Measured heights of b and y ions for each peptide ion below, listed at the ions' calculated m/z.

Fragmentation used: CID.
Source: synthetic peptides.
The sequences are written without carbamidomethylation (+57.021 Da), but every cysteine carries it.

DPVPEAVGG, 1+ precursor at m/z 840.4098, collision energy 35
708.356 999 b7
529.262 809 y6
765.378 310 b8
609.288 200 b6
628.330 60 y7
538.251 40 b5
725.383 40 y8
312.155 20 b3

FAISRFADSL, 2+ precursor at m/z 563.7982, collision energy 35
908.484 999 y8
498.251 861 b9++
793.436 517 b7
795.400 500 y7
454.745 413 y8++
219.134 362 y2
552.266 224 y5
995.495 224 b9
575.330 190 b5
332.197 121 b3
334.161 121 y3
708.367 121 y6
405.198 103 y4
722.398 103 b6
419.229 86 b4
397.221 69 b7++
979.521 69 y9
288.169 52 b5++
354.687 52 y6++
398.203 34 y7++

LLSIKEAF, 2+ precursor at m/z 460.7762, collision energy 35
694.377 999 y6
227.175 343 b2
755.466 187 b7
166.086 94 y1
607.345 62 y5
494.261 52 y4
314.207 31 b3
378.237 31 b7++
807.461 21 y7
347.692 10 y6++
427.292 10 b4

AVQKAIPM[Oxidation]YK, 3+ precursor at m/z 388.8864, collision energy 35
554.264 999 y4
497.773 774 y8++
498.303 763 b5
306.197 473 b6++
277.636 430 y4++
171.113 236 b2
611.388 150 b6
547.307 54 y9++
433.744 43 y7++
249.655 21 b5++
299.171 21 b3
354.724 21 b7++
369.696 21 y6++
427.266 21 b4
457.212 21 y3

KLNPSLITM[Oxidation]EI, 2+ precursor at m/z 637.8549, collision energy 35
572.308 999 b10++
766.482 759 b7
509.228 679 y4
622.312 280 y5
653.398 190 b6
919.480 180 y8
1014.565 170 b9
507.786 130 b9++
356.229 120 b3
540.314 100 b5
408.180 70 y3
867.530 70 b8
1143.608 70 b10
261.145 50 y2
1033.523 40 y9
735.396 30 y6
453.282 20 b4
822.428 20 y7
242.186 10 b2
434.269 10 b8++
1146.608 10 y10

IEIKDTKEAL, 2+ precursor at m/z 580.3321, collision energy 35
514.785 999 b9++
243.134 260 b2
917.530 210 y8
459.269 200 y8++
561.324 150 y5
523.790 80 y9++
676.351 70 y6
804.446 70 y7
479.266 40 b8++
599.340 40 b5
828.483 30 b7
1028.562 30 b9
356.218 20 b3
414.745 20 b7++
300.174 10 b5++
460.277 10 y4
484.313 10 b4
700.388 10 b6
957.525 10 b8

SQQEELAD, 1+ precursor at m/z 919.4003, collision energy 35
786.363 999 b7
715.326 519 b6
602.242 90 b5
704.310 70 y6
473.199 30 b4
344.156 20 b3
576.251 20 y5

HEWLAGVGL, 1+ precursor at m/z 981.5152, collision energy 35
793.399 999 b7
637.309 190 b5
850.421 190 b8
694.331 140 b6
566.272 110 b4
715.414 90 y7
453.188 60 b3
416.250 10 y5